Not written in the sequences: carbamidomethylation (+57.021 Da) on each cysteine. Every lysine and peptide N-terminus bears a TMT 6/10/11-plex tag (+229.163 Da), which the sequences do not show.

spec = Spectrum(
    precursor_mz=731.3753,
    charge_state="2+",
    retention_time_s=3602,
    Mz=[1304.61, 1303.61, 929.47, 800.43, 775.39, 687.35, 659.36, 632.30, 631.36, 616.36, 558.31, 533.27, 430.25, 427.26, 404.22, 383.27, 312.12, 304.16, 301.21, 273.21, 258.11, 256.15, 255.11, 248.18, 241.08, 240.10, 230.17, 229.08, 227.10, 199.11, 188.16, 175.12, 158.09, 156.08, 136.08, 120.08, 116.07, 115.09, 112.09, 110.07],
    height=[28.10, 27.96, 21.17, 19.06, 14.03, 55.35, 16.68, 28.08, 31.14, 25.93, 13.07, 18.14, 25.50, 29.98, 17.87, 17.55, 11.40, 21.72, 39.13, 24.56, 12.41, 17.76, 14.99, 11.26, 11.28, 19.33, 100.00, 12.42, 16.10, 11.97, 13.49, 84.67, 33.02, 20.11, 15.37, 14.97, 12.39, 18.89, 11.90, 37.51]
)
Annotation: 175.12 = y1, 404.22 = y3, 533.27 = y4, 775.39 = y6, 301.21 = b1, 430.25 = b2, 558.31 = b3, 687.35 = b4, 800.43 = b5, 929.47 = b6, 158.09 = y1-NH3, 273.21 = a1, 659.36 = a4, 112.09 = imm. R-NH3, 230.17 = whole tag
Best hit: AQ(deam)QELEEQTR (98%)
Calculated monoisotopic mass: 1460.7310 Da | Mass error: +3.5 ppm | Explained intensity: 51% | Cleavages seen: 8 of 9 | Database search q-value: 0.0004 | Source protein: Moesin (MSN, P26038) | Protein's organism: Homo sapiens

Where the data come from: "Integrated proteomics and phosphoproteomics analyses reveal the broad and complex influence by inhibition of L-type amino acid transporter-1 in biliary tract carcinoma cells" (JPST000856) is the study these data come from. This sample is of Homo sapiens origin. The sample: strain: KKU-100; material: biliary tract cancer cells; extract: whole proteome. Proteins were cut into peptides with trypsin. Data acquired on Q Exactive.